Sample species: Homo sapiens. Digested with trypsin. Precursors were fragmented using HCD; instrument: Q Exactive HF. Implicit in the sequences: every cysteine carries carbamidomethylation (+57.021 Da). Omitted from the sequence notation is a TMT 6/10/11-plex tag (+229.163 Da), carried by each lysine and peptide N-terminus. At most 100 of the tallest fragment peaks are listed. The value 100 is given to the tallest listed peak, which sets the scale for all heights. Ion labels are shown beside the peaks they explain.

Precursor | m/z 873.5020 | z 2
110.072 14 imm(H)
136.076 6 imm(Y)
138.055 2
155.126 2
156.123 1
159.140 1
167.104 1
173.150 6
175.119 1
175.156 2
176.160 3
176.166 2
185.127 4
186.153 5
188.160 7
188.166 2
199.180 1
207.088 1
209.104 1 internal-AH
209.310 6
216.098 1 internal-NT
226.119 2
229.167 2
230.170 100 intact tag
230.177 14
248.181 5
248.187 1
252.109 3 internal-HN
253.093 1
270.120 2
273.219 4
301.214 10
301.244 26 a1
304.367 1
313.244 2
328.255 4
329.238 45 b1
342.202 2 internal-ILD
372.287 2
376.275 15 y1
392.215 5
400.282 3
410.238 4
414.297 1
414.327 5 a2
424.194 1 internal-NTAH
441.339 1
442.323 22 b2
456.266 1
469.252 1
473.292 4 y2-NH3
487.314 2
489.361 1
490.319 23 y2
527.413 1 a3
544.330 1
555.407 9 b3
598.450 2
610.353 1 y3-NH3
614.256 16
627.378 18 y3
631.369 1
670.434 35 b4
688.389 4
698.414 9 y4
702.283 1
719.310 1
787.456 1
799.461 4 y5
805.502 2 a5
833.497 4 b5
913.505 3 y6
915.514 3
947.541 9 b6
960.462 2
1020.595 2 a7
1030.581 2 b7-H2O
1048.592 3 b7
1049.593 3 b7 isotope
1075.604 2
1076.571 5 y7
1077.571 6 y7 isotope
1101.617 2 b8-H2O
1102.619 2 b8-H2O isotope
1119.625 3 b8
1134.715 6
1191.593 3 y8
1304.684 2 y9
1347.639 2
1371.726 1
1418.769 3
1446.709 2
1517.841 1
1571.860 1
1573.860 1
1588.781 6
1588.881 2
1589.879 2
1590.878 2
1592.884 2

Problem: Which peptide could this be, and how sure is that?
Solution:
1. VILDYNTAHNK, 99%

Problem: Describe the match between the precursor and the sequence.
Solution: The calculated m/z is 873.5012, so the error is +1.0 ppm.

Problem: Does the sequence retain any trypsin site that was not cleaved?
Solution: None.